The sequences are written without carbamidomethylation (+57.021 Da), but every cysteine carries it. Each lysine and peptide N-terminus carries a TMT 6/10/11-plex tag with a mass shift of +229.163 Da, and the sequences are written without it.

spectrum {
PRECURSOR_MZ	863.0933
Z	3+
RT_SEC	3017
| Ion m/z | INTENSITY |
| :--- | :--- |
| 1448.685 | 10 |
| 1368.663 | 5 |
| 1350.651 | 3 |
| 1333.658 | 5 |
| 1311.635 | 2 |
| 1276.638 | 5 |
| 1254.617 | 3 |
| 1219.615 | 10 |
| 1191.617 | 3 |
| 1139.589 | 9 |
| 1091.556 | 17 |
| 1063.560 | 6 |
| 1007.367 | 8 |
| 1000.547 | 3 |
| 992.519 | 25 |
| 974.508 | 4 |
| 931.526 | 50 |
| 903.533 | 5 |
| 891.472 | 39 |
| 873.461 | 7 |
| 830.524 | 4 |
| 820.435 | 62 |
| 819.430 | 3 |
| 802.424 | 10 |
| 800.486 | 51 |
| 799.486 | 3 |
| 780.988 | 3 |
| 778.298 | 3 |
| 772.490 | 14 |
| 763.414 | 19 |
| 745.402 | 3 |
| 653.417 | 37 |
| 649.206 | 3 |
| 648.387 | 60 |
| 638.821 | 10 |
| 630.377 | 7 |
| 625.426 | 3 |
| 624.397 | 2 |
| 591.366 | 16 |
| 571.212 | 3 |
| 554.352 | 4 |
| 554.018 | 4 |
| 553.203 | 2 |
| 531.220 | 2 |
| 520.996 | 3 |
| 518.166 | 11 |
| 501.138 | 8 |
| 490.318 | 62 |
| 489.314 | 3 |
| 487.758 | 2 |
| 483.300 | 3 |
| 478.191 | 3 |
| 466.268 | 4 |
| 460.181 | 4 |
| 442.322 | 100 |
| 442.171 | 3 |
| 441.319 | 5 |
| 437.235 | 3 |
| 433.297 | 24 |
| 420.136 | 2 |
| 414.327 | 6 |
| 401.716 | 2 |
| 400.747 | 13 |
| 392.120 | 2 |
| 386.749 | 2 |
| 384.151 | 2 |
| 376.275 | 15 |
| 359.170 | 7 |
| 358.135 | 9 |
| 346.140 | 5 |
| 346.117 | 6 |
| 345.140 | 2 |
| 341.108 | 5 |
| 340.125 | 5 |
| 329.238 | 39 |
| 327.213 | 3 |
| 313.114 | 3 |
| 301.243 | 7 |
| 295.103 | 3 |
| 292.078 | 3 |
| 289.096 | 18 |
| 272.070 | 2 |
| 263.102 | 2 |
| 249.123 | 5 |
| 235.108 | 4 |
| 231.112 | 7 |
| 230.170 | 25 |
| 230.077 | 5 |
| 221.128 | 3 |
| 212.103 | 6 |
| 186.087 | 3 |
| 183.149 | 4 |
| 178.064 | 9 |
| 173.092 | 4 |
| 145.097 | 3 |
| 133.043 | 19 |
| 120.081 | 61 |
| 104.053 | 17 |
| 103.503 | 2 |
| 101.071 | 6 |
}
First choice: VIPNFMCQGGDFTAGN(deam)GTGGK
Estimated confidence: 99%
Modified residues: deamidation on N16
Calculated monoisotopic mass: 2586.2612 Da
Bonds covered: 19 of 20
Source protein: Peptidyl-prolyl cis-trans isomerase (F5ANJ0)
Protein positions: 56-76
Order not shown by the fragments: P3-N4
Interpreted peaks: {"b2+": 442.322, "y7+": 820.435, "y3+": 490.318, "immonium F": 120.081, "y5+": 648.387, "b5+": 800.486, "b6+": 931.526, "y8+": 891.472, "b1+": 329.238, "b4+": 653.417, "y9+": 992.519, "whole tag": 230.170, "y2+": 433.297, "y6+": 763.414, "immonium C(cam)": 133.043, "internal CQ": 289.096, "immonium M": 104.053, "b7+": 1091.556, "y4+": 591.366, "y1+": 376.275, "a5+": 772.490, "y7-H2O+": 802.424, "b8+": 1219.615, "b11+": 1448.685, "internal QGGD": 358.135, "y10+": 1139.589, "y5-H2O+": 630.377, "a1+": 301.243, "y8-H2O+": 873.461, "internal PNF": 359.170, "internal FT-H2O": 231.112, "a2+": 414.327, "internal CQG": 346.117, "a7+": 1063.560, "immonium Q": 101.071, "internal PN": 212.103, "b9+": 1276.638, "internal GGD": 230.077, "y13+": 1368.663, "a6+": 903.533, "internal FT": 249.123, "b10+": 1333.658, "y9-H2O+": 974.508, "internal TA": 173.092, "internal DF-CO": 235.108, "internal TA-CO": 145.097, "internal FT-CO": 221.128, "internal MC": 292.078, "internal PNFMCQ": 778.298, "a4+": 625.426, "y13-H2O+": 1350.651, "internal QG": 186.087, "y6-H2O+": 745.402, "y11+": 1254.617, "y8-H2O++": 437.235, "a8+": 1191.617, "y7-H2O++": 401.716, "internal MCQ": 420.136, "y12+": 1311.635, "internal TAGN(deam)": 345.140, "internal DF": 263.102, "y9-H2O++": 487.758}

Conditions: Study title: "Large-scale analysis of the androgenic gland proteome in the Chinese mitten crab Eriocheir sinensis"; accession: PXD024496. Taxonomy: Eriocheir sinensis. Proteome profiling of the androgenic gland of the Chinese mitten crab, part of a genome project that combined multiple omics to study sexual development. Androgenic gland samples from three crabs were analysed with no experimental groups. Conditions of this sample: material: androgenic gland. For digestion, trypsin was used. Run on Q Exactive HF, fragmented with HCD.